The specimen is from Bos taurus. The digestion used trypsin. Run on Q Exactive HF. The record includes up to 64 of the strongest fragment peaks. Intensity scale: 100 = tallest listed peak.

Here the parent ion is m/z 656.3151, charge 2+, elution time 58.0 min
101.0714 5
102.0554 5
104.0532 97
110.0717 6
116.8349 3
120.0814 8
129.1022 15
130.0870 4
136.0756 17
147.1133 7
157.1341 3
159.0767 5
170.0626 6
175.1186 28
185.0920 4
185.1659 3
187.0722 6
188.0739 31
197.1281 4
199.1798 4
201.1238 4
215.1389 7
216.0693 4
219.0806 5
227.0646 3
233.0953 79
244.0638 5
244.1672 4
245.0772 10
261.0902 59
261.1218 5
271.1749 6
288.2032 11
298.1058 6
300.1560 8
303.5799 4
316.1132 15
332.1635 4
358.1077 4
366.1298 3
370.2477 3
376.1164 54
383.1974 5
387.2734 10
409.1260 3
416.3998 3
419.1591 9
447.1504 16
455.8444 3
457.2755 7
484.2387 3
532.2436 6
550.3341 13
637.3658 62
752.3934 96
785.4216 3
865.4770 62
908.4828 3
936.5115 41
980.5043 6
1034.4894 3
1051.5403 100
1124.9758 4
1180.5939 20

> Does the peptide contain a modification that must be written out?
No modification to report.

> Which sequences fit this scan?
MEDALDSYVIR (secure)

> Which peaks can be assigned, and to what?
| m/z | ion |
|---|---|
| 102.0554 | E immonium |
| 104.0532 | M immonium |
| 136.0756 | Y immonium |
| 159.0767 | internal-DA-28 |
| 175.1186 | y_1 |
| 187.0722 | internal-DA |
| 227.0646 | internal-ED-18 |
| 233.0953 | a_2 |
| 245.0772 | internal-ED |
| 261.0902 | b_2 |
| 271.1749 | y_2-17 |
| 288.2032 | y_2 |
| 300.1560 | internal-DAL |
| 316.1132 | internal-EDA |
| 358.1077 | b_3-18 |
| 366.1298 | internal-DSY |
| 370.2477 | y_3-17 |
| 376.1164 | b_3 |
| 387.2734 | y_3 |
| 419.1591 | a_4 |
| 447.1504 | b_4 |
| 550.3341 | y_4 |
| 637.3658 | y_5 |
| 752.3934 | y_6 |
| 865.4770 | y_7 |
| 936.5115 | y_8 |
| 1051.5403 | y_9 |
| 1180.5939 | y_10 |